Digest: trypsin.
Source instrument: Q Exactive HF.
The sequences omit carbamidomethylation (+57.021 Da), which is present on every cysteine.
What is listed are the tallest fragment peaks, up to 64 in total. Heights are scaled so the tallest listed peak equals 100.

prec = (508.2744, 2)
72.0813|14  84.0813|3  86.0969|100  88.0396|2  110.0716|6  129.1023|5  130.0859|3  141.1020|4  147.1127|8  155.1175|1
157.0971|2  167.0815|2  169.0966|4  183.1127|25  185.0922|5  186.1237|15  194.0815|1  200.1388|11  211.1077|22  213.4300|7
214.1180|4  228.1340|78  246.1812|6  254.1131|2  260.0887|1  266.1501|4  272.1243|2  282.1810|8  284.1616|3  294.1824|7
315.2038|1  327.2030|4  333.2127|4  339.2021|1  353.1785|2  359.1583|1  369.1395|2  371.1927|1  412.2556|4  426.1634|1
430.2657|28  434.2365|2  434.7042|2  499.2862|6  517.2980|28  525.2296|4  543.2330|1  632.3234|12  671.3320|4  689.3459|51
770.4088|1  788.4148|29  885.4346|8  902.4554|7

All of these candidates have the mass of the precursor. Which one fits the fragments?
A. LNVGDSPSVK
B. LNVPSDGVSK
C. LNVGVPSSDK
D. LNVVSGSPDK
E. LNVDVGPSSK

The answer is A. Matched b and y ion counts: 11 for A, 7 for B, 7 for C, 6 for D and 6 for E.

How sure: very strong
Ions assigned: 147.1127 y1 +K, 246.1812 y2 +V, 333.2127 y3 +S, 430.2657 y4 +P, 517.2980 y5 +S, 632.3234 y6 +D, 689.3459 y7 +G, 788.4148 y8 +V, 902.4554 y9 +N, 228.1340 b2 +LN, 327.2030 b3 +V, 129.1023 y1-H2O, 130.0859 y1-NH3, 315.2038 y3-H2O, 412.2556 y4-H2O, 499.2862 y5-H2O, 671.3320 y7-H2O, 770.4088 y8-H2O, 885.4346 y9-NH3, 211.1077 b2-NH3, 200.1388 a2, 157.0971 int VG, 167.0815 int SP-H2O, 185.0922 int SP, 186.1237 int NV-CO, 214.1180 int NV, 260.0887 int GDS, 266.1501 int PSV-H2O, 272.1243 int VGD, 284.1616 int PSV, 359.1583 int VGDS, 371.1927 int SPSV, 72.0813 immonium V, 84.0813 immonium K-NH3, 86.0969 immonium L/I, 88.0396 immonium D